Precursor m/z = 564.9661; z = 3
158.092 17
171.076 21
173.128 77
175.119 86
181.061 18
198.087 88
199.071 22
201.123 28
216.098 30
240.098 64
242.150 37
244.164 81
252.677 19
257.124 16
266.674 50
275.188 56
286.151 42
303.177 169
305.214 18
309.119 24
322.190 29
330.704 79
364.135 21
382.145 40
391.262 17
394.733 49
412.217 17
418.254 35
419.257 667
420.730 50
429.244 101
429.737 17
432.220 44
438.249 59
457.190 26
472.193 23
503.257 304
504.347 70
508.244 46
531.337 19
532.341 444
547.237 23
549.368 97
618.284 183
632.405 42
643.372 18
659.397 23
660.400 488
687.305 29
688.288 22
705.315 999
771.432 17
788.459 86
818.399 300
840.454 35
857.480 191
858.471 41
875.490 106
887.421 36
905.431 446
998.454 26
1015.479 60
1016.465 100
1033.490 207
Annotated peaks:
158.092,y1-NH3+
173.128,internal-SI-CO
175.119,y1+
198.087,internal-QS-H2O
201.123,internal-SI
216.098,internal-QS
242.150,internal-LQ
257.124,internal-QQ
286.151,y2-NH3+
303.177,y2+
305.214,whole tag
391.262,a1+
419.257,b1+
432.220,y3+
503.257,y4+
504.347,a2+
508.244,y9-H2O++
532.341,b2+
618.284,y5+
632.405,a3+
643.372,b3-NH3+
660.400,b3+
687.305,y6-H2O+
688.288,y6-NH3+
705.315,y6+
771.432,b4-NH3+
788.459,b4+
818.399,y7+
857.480,b5-H2O+
858.471,b5-NH3+
875.490,b5+
887.421,y8-H2O+
905.431,y8+
1015.479,y9-H2O+
1016.465,y9-NH3+
1033.490,y9+
Putative peptide: (tmtpro)-NLQQSISDAEQR 99%
Modified residues: a TMTpro tag on the N-terminus; Formula: C63[13C]7H118N20[15N]2O26; Precursor mass error: +0.1 ppm; Intensity explained: 83%; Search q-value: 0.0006; Source protein: Keratin, type II cytoskeletal 1 (KRT1, P04264); Protein's organism: Homo sapiens; Cleavage: one end was not made by the enzyme

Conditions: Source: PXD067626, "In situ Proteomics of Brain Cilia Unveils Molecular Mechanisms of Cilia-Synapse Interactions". Source species: Mus musculus. Recorded for this sample: extract: streptavidin-enriched biotinylated proteins; fraction: fraction 2. The protein sample was treated with trypsin for digestion. The fragments were produced by HCD.